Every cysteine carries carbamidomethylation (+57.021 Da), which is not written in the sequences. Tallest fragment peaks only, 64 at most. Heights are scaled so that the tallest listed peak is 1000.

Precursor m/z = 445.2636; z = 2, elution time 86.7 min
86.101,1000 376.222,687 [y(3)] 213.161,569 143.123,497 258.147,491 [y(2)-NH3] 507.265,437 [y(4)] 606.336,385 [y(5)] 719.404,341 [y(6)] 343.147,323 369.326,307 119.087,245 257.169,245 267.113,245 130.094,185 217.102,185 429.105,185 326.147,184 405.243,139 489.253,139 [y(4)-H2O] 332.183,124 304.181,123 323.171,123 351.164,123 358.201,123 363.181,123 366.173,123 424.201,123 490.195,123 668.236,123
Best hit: GLLVMTQK
ID confidence: firm
Explained intensity: 31%; Source protein: Ribosomal RNA small subunit methyltransferase A (rsmA, O25972); Residues: 122-129; Species: Helicobacter pylori; Measured neutral mass: 888.513 Da

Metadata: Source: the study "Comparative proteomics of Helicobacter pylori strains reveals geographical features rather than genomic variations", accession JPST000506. Experimental condition: organism: Helicobacter pylori. The sample was digested using trypsin.